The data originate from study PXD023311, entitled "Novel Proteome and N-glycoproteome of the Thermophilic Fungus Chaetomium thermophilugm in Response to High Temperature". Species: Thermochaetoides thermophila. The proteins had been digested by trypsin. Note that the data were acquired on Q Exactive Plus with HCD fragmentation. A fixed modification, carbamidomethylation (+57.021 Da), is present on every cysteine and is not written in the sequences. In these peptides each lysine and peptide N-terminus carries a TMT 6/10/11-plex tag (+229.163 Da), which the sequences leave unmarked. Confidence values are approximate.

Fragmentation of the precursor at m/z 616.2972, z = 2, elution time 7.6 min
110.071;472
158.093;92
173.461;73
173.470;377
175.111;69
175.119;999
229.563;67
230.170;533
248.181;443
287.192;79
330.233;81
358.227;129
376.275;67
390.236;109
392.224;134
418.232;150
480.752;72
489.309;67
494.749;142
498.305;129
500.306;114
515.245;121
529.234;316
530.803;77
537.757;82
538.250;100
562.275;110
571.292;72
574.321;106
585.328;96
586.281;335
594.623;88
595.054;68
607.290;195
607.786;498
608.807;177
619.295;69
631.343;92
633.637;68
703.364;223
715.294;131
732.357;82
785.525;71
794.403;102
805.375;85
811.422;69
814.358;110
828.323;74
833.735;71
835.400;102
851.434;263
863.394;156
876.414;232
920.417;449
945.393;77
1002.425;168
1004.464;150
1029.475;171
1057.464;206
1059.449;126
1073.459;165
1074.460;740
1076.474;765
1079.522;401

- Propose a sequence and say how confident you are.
  #1 GMVGECGHR, probability 99%

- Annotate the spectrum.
  m/z 110.071: H immonium
m/z 158.093: y1-NH3
m/z 175.119: y1
m/z 230.170: cleaved tag
m/z 287.192: b1
m/z 390.236: a2
m/z 418.232: b2
m/z 489.309: a3
m/z 529.234: y4
m/z 574.321: b4
m/z 607.290: parent-H2O^2+
m/z 607.786: parent-NH3^2+
m/z 703.364: b5
m/z 715.294: y6
m/z 814.358: y7
m/z 835.400: a6
m/z 863.394: b6
m/z 920.417: b7

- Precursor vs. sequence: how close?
  From the calculated m/z, 616.2973, an error of -0.2 ppm follows.

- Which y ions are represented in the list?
  y1, y4, y6 and y7.

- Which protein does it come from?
  Glutamate pyruvate transaminase (CTHT_0044020, G0S8Z8, Chaetomium thermophilum), residues 309 to 317.